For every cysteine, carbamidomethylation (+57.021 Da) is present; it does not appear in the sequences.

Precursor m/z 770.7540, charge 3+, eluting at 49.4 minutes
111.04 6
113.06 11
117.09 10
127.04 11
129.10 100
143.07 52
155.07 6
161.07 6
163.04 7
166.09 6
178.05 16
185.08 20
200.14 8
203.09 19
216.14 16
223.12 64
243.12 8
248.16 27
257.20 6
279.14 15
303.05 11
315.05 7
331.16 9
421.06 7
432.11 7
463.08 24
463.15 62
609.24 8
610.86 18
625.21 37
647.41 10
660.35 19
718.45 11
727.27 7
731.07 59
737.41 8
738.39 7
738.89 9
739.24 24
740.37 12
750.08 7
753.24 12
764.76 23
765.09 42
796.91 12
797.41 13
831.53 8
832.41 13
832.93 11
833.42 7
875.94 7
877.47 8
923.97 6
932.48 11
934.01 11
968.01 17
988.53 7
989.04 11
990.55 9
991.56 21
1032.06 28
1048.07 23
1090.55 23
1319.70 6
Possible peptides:
* SKDLLFRDDTKCLASIAKKT - 0.99
PTMs: only the fixed ones; Theoretical neutral mass: 2309.2413 Da; Precursor mass error: -0.5 ppm; Matched intensity: 36%; Backbone bonds with an ion: 13 of 19; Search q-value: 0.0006; Organism: Bos taurus; Precursor neutral mass: 2309.240 Da
Assignments:
111.04 6 unassigned
113.06 11 unassigned
117.09 10 unassigned
127.04 11 unassigned
129.10 100 unassigned
143.07 52 unassigned
155.07 6 unassigned
161.07 6 unassigned
163.04 7 unassigned
166.09 6 b_3^2
178.05 16 unassigned
185.08 20 unassigned
200.14 8 unassigned
203.09 19 unassigned
216.14 16 b_2
223.12 64 unassigned
243.12 8 unassigned
248.16 27 y_2
257.20 6 unassigned
279.14 15 unassigned
303.05 11 unassigned
315.05 7 unassigned
331.16 9 b_3
421.06 7 unassigned
432.11 7 unassigned
463.08 24 unassigned
463.15 62 unassigned
609.24 8 unassigned
610.86 18 y_11^2
625.21 37 unassigned
647.41 10 y_6
660.35 19 b_11^2
718.45 11 y_7
727.27 7 unassigned
731.07 59 unassigned
737.41 8 unassigned
738.39 7 unassigned
738.89 9 unassigned
739.24 24 unassigned
740.37 12 b_12^2
750.08 7 unassigned
753.24 12 unassigned
764.76 23 precursor-H2O^3
765.09 42 precursor-NH3^3
796.91 12 b_13^2
797.41 13 b_13^2 iso1
831.53 8 y_8
832.41 13 unassigned
832.93 11 unassigned
833.42 7 unassigned
875.94 7 b_15^2
877.47 8 y_15^2
923.97 6 b_16-NH3^2
932.48 11 b_16^2
934.01 11 y_16^2
968.01 17 b_17^2
988.53 7 unassigned
989.04 11 unassigned
990.55 9 y_17^2
991.56 21 y_9
1032.06 28 b_18^2
1048.07 23 y_18^2
1090.55 23 b_9
1319.70 6 b_11

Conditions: The sample analysed here came from Homo sapiens. Recorded for this sample: genotype: CPE knockout. No protease step here; the peptides were measured undigested. Mass spectrometer: Orbitrap Exploris 480.